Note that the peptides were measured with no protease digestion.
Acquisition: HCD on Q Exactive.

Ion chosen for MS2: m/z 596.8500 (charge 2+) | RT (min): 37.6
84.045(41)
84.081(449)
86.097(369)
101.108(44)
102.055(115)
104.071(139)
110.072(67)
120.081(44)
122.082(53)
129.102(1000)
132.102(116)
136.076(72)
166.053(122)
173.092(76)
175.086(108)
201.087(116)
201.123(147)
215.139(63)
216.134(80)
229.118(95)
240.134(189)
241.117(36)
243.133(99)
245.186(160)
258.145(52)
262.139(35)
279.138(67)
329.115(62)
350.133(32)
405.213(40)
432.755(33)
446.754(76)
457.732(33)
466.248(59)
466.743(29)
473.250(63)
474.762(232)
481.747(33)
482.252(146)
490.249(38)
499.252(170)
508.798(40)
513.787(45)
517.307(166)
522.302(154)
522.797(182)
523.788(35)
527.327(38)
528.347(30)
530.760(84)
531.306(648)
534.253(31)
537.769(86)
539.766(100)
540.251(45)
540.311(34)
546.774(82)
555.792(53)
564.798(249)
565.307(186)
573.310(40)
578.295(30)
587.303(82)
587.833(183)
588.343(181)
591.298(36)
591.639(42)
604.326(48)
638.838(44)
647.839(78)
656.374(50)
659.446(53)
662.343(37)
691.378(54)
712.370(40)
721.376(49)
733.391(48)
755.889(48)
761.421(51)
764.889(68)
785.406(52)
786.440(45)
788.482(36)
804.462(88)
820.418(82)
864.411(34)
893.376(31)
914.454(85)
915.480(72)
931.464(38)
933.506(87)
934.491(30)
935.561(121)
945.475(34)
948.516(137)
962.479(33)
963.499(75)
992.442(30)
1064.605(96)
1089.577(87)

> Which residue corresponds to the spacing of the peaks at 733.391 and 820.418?
A difference of 87.027 is observed; it matches serine (S), residue mass 87.032.

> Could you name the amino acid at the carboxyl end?
L/I, leucine or isoleucine.

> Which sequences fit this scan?
* KEFEKASKIL: firm, 99%

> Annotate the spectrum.
b9(2+) (531.306) | immonium K-NH3 (84.081) | immonium L/I (86.097) | b8(2+) (474.762) | b2-H2O (240.134) | b9-NH3(2+) (522.797) | precursor-NH3(2+) (588.343) | y2 (245.186) | b9-H2O(2+) (522.302) | b8 (948.516) | y8 (935.561) | y1 (132.102) | immonium E (102.055) | y9 (1064.605) | b7 (820.418) | b8-NH3(2+) (466.248) | y6 (659.446) | b2 (258.145) | b6 (733.391) | immonium F (120.081) | a1 (101.108) | immonium E-H2O (84.045) | b3 (405.213) | b5 (662.343) | y7 (788.482) | b2-NH3 (241.117) | y9-H2O(2+) (523.788) | b4 (534.253)

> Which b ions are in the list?
b2, b3, b4, b5, b6, b7, b8 and b9.